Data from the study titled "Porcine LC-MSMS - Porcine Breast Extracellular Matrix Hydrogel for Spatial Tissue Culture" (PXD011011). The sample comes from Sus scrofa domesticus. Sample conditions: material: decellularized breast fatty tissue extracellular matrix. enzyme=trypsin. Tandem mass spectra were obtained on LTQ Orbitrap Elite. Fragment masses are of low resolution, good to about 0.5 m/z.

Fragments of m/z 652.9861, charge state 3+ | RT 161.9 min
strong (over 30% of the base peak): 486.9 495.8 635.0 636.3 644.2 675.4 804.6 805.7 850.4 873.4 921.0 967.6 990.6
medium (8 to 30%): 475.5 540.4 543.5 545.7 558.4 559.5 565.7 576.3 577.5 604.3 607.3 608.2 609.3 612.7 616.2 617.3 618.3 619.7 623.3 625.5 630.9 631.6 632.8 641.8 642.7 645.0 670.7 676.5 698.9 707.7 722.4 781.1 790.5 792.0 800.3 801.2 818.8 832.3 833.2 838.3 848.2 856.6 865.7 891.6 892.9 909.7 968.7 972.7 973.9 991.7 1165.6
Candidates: {"FVSEIVDTVYEGGDSIQV": "probable, 90%"}
Molecular formula: C87H133N19O32
Monoisotopic mass: 1955.9364 Da
Mass error: +0.0 ppm
Explained intensity: 36%
Bonds covered: 7 of 17
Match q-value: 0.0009
Residues the ladder does not order: F1-I5, V6-D7, T8-V9, E11-G12, D14-I16, Q17-V18
Marked peaks:
mz,ion
675.4,y7+ or b6+
486.9,b9-H2O++
990.6,b9+
967.6,y9+
495.8,b9++
873.4,b8-H2O+
804.6,y8+
558.4,b5-H2O+
991.7,b9+ iso1
618.3,y6+
698.9,b13++
576.3,b5+
790.5,b7+
670.7,b12++
968.7,y9+ iso1
856.6,b16++